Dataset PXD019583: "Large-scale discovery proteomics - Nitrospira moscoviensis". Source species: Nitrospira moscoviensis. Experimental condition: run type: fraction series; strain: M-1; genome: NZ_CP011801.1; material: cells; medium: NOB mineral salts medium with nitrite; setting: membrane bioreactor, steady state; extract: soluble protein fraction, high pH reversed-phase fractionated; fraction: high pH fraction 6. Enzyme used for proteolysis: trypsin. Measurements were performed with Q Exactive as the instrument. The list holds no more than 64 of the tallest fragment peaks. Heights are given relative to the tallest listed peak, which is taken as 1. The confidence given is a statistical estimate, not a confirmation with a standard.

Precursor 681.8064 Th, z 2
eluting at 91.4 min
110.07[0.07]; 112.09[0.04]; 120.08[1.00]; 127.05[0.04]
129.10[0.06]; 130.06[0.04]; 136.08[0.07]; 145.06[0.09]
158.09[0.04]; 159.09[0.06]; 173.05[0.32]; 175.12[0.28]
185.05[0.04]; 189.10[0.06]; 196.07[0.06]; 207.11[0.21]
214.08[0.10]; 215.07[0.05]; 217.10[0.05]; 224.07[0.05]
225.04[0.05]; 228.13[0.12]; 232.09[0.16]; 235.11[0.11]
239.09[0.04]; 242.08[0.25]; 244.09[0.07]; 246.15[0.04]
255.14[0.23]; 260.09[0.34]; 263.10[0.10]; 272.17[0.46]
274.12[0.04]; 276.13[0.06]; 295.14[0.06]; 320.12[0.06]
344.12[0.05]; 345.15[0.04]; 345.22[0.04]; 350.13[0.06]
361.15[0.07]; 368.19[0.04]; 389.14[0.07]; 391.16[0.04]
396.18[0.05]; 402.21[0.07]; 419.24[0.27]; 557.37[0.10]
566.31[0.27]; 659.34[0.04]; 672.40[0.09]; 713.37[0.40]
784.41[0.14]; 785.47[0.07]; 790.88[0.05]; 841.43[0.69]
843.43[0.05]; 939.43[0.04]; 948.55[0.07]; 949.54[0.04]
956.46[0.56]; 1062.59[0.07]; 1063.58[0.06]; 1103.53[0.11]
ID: DGSFDGAFFFPR
Confidence: 99%
Formula: C65H83N15O18
Theoretical neutral mass: 1361.6041 Da
Matched intensity: 78%
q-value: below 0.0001
Neutral mass: 1361.598 Da
Assignments: immonium R-NH3 (112.09) | immonium F (120.08) | a2 (145.06) | y1-NH3 (158.09) | b2 (173.05) | y1 (175.12) | SF-CO internal (207.11) | SF-H2O internal (217.10) | a3 (232.09) | SF internal (235.11) | b3-H2O (242.08) | DGA internal (244.09) | y2-NH3 (255.14) | b3 (260.09) | FD internal (263.10) | y2 (272.17) | GAF internal (276.13) | FF internal (295.14) | FDG internal (320.12) | SFD internal (350.13) | b4-H2O (389.14) | FDGA internal (391.16) | y3-NH3 (402.21) | y3 (419.24) | y4 (566.31) | y5 (713.37) | y6 (784.41) | y7 (841.43) | y8-NH3 (939.43) | y8 (956.46) | y9 (1103.53)